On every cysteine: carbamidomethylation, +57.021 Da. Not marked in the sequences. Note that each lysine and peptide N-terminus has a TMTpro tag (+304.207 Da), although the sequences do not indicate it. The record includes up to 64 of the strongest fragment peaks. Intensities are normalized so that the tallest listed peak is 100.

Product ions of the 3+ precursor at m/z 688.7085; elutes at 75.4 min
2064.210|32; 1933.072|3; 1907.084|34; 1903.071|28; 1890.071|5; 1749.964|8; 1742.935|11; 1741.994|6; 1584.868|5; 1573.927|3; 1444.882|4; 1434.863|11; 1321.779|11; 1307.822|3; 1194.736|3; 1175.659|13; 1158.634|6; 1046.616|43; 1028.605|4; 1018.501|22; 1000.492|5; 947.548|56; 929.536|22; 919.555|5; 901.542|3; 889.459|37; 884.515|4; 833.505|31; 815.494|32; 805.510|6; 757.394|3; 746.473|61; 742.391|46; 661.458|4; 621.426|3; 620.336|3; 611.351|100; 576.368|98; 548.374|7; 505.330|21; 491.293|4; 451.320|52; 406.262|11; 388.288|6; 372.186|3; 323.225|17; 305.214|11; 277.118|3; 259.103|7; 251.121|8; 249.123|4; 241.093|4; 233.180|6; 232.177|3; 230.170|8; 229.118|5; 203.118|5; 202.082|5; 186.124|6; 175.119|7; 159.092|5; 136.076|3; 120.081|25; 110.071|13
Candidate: TVALGSNVEFMCK
Match confidence: confident
Mods: only the fixed ones
Calculated mass: 2063.1041 Da
Error: -0.2 ppm
Intensity explained: 73%
Backbone bonds with an ion: 11 of 12
Order not shown by the fragments: L4-G5
What each peak is: [(611.351, "y2"), (576.368, "b3"), (746.473, "b5"), (947.548, "b7"), (451.320, "y1"), (742.391, "y3"), (1046.616, "b8"), (889.459, "y4"), (815.494, "b6-H2O"), (833.505, "b6"), (120.081, "immonium F"), (929.536, "b7-H2O"), (1018.501, "y5"), (505.330, "b2"), (1175.659, "b9"), (305.214, "whole tag"), (406.262, "b1"), (259.103, "GSN internal"), (548.374, "a3"), (1158.634, "b9-NH3"), (805.510, "a6"), (919.555, "a7"), (202.082, "SN internal"), (1000.492, "y5-H2O"), (229.118, "VE internal"), (241.093, "GSN-H2O internal"), (249.123, "EF-CO internal"), (1028.605, "b8-H2O"), (372.186, "LGSN internal"), (277.118, "EF internal")]

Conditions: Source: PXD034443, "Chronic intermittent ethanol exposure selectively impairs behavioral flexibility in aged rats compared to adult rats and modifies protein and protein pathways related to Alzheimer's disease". Sample source (organism): Rattus norvegicus. Sample conditions: material: hippocampus; time: aged (70 weeks old at start); tmt mix: ethanol gavage and water gavage rats; fraction: 10. The digestion used trypsin. Tandem mass spectra were obtained on Q Exactive HF.